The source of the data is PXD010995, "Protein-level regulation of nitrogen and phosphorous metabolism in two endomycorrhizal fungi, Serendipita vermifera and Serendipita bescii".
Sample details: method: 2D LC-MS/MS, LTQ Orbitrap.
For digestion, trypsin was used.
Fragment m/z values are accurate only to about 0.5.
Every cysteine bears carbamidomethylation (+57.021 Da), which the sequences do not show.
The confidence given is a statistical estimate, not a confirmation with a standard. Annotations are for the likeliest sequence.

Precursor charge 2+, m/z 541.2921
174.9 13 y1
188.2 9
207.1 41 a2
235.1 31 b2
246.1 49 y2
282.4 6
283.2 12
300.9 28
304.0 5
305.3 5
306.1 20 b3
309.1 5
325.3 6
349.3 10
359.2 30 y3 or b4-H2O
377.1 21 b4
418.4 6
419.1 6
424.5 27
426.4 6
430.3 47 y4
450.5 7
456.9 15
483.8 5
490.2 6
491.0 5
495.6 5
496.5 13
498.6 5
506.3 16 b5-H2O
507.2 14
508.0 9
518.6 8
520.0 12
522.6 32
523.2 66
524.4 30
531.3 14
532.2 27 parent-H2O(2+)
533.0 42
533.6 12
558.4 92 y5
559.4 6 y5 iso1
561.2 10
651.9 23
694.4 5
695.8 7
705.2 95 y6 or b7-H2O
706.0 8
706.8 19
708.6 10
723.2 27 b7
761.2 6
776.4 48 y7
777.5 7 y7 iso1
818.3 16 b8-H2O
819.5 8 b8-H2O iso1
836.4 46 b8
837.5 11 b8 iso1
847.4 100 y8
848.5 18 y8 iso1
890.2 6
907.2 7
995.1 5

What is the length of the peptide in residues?
Its length is 10 residues.

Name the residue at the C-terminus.
R, that is, arginine.

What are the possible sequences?
SFAAFQALAR (confidence 99%)

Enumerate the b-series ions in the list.
b2, b3, b4, b7 and b8.